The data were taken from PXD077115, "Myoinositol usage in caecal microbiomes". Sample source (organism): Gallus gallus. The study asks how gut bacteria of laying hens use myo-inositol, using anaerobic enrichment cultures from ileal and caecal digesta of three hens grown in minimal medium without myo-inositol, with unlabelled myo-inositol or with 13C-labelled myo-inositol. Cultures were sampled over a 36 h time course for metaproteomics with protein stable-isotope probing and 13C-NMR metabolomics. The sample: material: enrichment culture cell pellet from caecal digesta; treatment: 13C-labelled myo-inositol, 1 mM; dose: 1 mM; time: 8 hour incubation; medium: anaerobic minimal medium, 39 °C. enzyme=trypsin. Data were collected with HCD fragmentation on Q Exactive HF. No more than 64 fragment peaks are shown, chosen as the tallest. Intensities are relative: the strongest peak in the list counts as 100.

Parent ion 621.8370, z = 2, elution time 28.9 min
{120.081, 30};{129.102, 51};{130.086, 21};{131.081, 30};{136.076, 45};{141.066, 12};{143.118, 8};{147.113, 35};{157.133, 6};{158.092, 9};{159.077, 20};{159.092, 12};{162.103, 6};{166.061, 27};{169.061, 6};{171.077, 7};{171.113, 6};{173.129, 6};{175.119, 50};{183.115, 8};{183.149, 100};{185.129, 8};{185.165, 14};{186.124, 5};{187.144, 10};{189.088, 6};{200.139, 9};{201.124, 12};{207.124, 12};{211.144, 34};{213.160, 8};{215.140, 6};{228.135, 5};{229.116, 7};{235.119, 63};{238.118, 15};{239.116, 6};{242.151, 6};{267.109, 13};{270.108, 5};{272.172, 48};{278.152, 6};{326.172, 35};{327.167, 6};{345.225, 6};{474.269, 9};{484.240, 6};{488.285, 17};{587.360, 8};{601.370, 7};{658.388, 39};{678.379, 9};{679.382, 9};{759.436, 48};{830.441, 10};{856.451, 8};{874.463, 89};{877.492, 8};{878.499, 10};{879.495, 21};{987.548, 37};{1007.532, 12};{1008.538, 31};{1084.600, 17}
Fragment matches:
- y1, 175.12
- y4, 488.29
- y5, 601.37
- y6, 658.39
- y7, 759.44
- y8, 874.46
- y9, 987.55
- y10, 1084.60
- b2, 159.08
- b5, 484.24
- y1-NH3, 158.09
- y8-H2O, 856.45
- b2-H2O, 141.07
- b3-H2O, 238.12
- a2, 131.08
- a3, 228.14
- int. GIA, 242.15
- int. PLD, 326.17
ID: GTPLDTGIALER (prob. 99%)
Formula: C53H91N15O19 | Monoisotopic mass: 1241.6616 Da | Matched intensity: 36% | Protein match: Pyruvate carboxylase (PYC, Q8JHF6)